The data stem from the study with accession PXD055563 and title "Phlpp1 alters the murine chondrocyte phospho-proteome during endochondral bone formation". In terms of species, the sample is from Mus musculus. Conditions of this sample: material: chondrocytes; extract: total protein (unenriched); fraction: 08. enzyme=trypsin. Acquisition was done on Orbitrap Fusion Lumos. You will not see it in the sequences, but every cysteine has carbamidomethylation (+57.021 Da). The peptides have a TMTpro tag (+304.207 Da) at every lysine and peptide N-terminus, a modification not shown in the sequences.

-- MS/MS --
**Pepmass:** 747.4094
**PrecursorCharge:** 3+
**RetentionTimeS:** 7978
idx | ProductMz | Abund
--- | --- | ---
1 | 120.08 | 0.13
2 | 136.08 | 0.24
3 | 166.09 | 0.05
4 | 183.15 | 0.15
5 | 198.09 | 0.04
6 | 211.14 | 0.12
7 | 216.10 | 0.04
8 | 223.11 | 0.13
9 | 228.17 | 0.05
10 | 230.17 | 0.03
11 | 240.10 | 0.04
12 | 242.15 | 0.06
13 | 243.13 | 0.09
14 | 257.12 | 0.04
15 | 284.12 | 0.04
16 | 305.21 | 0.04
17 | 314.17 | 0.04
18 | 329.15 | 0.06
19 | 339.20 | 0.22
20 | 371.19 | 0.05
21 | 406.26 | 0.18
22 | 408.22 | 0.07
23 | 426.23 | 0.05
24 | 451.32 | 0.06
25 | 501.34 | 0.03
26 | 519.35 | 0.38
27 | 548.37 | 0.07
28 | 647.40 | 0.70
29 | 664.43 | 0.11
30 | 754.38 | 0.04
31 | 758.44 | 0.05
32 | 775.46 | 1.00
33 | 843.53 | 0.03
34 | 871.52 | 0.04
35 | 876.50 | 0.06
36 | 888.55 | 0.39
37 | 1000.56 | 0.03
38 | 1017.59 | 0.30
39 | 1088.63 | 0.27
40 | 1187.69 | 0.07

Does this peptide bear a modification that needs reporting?
The answer is no.

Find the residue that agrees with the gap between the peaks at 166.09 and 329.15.
It works out to 163.06, which fits tyrosine (Y) (residue mass 163.06).

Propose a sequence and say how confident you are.
TIQQLEAVLGEPLQSYF (very strong, 99%)

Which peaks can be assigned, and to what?
y1 +F 166.09, y2 +Y 329.15, y6 754.38, b1 +T 406.26, b2 +I 519.35, b3 +Q 647.40, b4 +Q 775.46, b5 +L 888.55, b6 +E 1017.59, b7 +A 1088.63, b8 +V 1187.69, b2-H2O 501.34, b4-NH3 758.44, b5-NH3 871.52, b6-NH3 1000.56, internal-PL-CO 183.15, internal-QS-H2O 198.09, internal-PL 211.14, internal-QS 216.10, internal-IQ 242.15, internal-LE 243.13, internal-QQ 257.12, internal-GEP 284.12, internal-LEA 314.17, internal-PLQ 339.20, internal-QLE 371.19, internal-PLQS 426.23, immonium F 120.08, immonium Y 136.08, tag ion 305.21

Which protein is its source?
HEAT repeat-containing protein 1 (Heatr1, G3X9B1), residues 2127 to 2143.